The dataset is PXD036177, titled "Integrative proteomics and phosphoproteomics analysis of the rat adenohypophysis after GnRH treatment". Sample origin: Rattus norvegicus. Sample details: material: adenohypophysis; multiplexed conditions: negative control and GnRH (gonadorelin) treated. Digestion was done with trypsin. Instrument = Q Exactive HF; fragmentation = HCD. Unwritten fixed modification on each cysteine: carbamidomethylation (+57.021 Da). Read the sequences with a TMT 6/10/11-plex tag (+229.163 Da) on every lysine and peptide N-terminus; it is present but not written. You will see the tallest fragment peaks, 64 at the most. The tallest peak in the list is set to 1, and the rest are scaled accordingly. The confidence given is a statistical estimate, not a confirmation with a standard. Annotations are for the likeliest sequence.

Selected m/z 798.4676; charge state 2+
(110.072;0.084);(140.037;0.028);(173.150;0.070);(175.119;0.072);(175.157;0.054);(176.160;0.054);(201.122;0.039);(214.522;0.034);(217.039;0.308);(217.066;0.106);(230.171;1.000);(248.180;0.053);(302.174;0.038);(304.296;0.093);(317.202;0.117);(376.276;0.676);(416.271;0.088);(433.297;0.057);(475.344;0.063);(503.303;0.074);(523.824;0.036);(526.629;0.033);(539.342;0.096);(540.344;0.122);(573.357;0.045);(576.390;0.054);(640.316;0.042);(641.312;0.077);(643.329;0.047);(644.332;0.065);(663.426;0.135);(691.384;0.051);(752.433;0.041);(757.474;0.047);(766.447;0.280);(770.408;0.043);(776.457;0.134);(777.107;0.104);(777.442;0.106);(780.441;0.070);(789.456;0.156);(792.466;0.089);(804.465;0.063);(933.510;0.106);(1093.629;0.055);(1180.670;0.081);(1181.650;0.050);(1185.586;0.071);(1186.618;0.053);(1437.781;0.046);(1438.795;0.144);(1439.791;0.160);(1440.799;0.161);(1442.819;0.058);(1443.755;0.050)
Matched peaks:
whole tag: 230.171
y(1): 376.276
parent-H2O++: 789.456
y(4): 663.426
b(1): 317.202
b(7): 933.510
y(5): 792.466
b(2): 416.271
y(9): 1180.670
b(3): 503.303
y(2): 475.344
b(6): 804.465
y(8): 1093.629
y(3): 576.390
b(5): 691.384
int TSL: 302.174
Suggested sequence: SVSTSLESTVK - 99%
Elemental formula: C63[13C]8H124N14[15N]2O24 | Monoisotopic mass: 1594.9183 Da | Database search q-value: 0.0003 | Stretches of unproven order: T4-S5